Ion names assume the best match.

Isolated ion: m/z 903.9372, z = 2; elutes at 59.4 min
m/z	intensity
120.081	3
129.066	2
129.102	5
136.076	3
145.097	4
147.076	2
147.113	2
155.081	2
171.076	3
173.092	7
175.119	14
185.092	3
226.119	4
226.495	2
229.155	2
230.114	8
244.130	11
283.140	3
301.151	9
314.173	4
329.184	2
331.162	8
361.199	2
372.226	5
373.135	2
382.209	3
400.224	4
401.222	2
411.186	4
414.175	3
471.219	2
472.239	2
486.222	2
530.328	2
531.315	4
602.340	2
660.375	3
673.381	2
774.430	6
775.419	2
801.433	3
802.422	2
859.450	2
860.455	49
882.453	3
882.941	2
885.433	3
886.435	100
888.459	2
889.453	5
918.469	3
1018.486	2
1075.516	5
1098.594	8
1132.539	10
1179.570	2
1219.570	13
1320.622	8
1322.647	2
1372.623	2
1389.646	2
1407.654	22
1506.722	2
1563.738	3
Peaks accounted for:
145.097	a2
155.081	b2-H2O
173.092	b2
175.119	y1
226.119	b3-H2O
244.130	b3
283.140	b4-H2O
301.151	b4
361.199	y2
372.226	a5
382.209	b5-H2O
400.224	b5
602.340	y5
673.381	y6
774.430	y7
889.453	y8
1018.486	y9
1075.516	y10
1132.539	y11
1219.570	y12
1320.622	y13
1389.646	y14-H2O
1407.654	y14
1506.722	y15
1563.738	y16
Best candidate: TAAGVSTSGGEDTAAGLWR
Match probability: 0.99
Calculated monoisotopic mass: 1805.8544 Da
Mass error: +3.0 ppm
Intensity explained: 37%
Bond coverage: 15 of 18
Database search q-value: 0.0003
Source protein: V-type proton ATPase subunit H (VMA13, A0ABP0CYF3)
Observed mass: 1805.860 Da
Residues whose order the peaks leave open: T1-A2, A15-L17

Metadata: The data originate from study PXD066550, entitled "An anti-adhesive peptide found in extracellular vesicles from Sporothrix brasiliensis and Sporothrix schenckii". The material is from Sporothrix sp. Protease used: trypsin. Instrument used: Orbitrap Exploris 480. Fragmentation used: HCD.